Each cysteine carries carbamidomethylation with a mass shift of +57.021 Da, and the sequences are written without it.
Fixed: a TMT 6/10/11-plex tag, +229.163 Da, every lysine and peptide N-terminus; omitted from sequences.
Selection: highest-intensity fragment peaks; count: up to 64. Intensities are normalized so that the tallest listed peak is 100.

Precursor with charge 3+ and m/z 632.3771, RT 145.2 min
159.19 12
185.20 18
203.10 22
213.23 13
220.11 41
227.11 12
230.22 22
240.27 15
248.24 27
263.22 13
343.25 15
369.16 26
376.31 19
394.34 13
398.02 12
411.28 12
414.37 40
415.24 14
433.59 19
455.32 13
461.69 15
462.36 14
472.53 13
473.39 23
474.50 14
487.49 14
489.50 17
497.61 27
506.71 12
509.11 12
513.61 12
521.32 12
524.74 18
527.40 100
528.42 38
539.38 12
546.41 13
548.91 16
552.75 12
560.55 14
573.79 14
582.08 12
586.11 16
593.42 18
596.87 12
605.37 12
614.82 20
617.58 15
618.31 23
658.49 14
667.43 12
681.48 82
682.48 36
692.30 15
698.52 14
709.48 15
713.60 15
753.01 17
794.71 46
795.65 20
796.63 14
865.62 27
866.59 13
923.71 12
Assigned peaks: 220.11: y(2), 343.25: b(1), 414.37: b(2), 527.40: b(3), 681.48: b(5), 794.71: b(6), 865.62: b(7), 497.61: b(9) 2+, 203.10: y(2)-NH3, 617.58: b(12)-H2O 2+, 528.42: b(3) 13C, 682.48: b(5) 13C, 795.65: b(6) 13C, 866.59: b(7) 13C
Possible sequences: {"IAIPGLAGAGNSVLLVSN": "very likely"}
Theoretical neutral mass: 1894.1091 Da; Intensity explained: 41%; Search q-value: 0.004; Organism: Homo sapiens; Neutral mass: 1894.109 Da; Cleavage: one end was not made by the enzyme; Residues whose order the peaks leave open: P4-G5, G8-A9, G10-V16, S17-N18

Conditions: Species sampled: Homo sapiens. Proteins were subjected to digestion with trypsin. Acquisition: HCD on Orbitrap Fusion. MS2 resolution: low (0.5 m/z tolerance).